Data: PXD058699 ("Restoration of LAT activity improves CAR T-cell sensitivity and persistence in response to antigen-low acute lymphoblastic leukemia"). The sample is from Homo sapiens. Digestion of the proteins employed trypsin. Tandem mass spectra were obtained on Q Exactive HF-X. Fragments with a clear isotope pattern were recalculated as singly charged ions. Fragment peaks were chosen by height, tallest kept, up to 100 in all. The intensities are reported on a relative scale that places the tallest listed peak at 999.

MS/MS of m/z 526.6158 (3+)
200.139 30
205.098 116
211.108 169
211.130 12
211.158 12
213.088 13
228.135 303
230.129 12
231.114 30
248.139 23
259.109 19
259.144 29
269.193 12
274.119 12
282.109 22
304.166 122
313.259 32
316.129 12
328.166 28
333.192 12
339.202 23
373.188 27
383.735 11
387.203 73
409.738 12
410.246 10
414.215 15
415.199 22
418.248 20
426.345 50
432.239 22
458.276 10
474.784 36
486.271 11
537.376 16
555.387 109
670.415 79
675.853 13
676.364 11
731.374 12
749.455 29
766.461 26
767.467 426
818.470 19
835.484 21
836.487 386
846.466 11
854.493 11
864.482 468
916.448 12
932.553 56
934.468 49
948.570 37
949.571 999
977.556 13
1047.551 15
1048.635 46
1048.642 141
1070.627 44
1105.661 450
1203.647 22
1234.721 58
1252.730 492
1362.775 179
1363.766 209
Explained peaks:
y2 313.259
y3 426.345
y4 555.387
y5 670.415
y6 767.467
y7 934.468
y8 1047.551
y10 1203.647
y11(2+) 675.853
b2 228.135
y4-H2O 537.376
y4-H2O(2+) 269.193
y6-H2O 749.455
y7-H3PO4 836.487
y7-H2O 916.448
y8-H3PO4 949.571
y9-H3PO4 1048.642
y10-H3PO4 1105.661
y11-H3PO4 1252.730
y12-NH3(2+) 731.374
b2-NH3 211.108
b4-H2O 414.215
b4-NH3 415.199
a2 200.139
internal FG 205.098
internal PD 213.088
internal FGV 304.166
Candidate: VQFGVLS[Phospho]PDELK[Label:2H(4)]R[Label:13C(6)] (prob. 99%)
Modified residues: phosphorylation on S7, a SILAC label on K12 and a heavy SILAC label on R13 | Calculated monoisotopic mass: 1576.8259 Da | Mass error: -0.2 ppm | Share of listed intensity explained: 71% | Bond coverage: 9 of 12 | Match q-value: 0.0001 | Protein: DNA-directed RNA polymerase II subunit RPB1 (POLR2A, P24928) | Location: 21-33 | Taxon: Homo sapiens | Neutral mass: 1576.826 Da